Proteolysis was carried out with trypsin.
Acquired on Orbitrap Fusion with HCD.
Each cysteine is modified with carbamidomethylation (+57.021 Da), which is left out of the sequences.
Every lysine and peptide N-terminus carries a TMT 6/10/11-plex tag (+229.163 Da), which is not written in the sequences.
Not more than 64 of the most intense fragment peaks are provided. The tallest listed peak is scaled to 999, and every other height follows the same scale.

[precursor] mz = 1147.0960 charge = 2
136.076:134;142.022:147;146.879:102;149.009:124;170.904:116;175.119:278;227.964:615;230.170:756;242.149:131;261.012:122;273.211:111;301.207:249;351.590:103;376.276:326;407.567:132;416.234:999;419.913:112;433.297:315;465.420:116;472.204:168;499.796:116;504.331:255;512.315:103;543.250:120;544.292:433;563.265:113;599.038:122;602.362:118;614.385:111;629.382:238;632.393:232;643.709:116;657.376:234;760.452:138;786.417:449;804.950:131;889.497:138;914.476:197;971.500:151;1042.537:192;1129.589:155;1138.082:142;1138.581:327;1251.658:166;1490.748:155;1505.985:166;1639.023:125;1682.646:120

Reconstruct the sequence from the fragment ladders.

From precursor m/z 1147.0960 and charge 2+, the neutral mass comes to 2292.177 Da.

Starting from water plus a proton (19.018), the y series reads from the C-terminus:
y1 376.276: +357.258 = K(+229.16)
y2 433.297: +57.021 = G
y3 504.331: +71.034 = A
y4 632.393: +128.062 = Q
y5 760.452: +128.059 = Q
y6 889.497: +129.045 = E
y(n) 1251.658: +362.161 = a stretch that the mass alone does not identify
Going from the last y ion to the whole peptide (MH+): 1041.53 = a stretch that the mass alone does not identify

b series, read from the N-terminus, starting from a proton (1.007):
b1 301.207: +300.200 = A with the terminal +229.16
b2 416.234: +115.027 = D
b3 544.292: +128.058 = Q
b4 657.376: +113.084 = L/I
b5 786.417: +129.041 = E
b6 914.476: +128.059 = Q
b7 971.500: +57.024 = G
b8 1042.537: +71.037 = A

These singly charged ions give only part of the sequence: ADQLEQGA(362.161 Da)EQQAGK. L stands for leucine or isoleucine, which have the same mass.

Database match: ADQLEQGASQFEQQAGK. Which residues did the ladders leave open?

362.161: SQF, 362.159 by calculation
Calculated mass 2292.175 Da; observed 2292.177 Da.

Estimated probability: 0.99
Fragment annotation: 230.170 [tag ion] | 242.149 [QL internal] | 273.211 [a1] | 301.207 [b1] | 376.276 [y1] | 416.234 [b2] | 433.297 [y2] | 504.331 [y3] | 544.292 [b3] | 614.385 [y4-H2O] | 629.382 [a4] | 632.393 [y4] | 657.376 [b4] | 760.452 [y5] | 786.417 [b5] | 889.497 [y6] | 914.476 [b6] | 971.500 [b7] | 1042.537 [b8] | 1138.082 [parent-H2O++] | 1138.581 [parent-NH3++] | 1251.658 [y9] | 1490.748 [y12-NH3]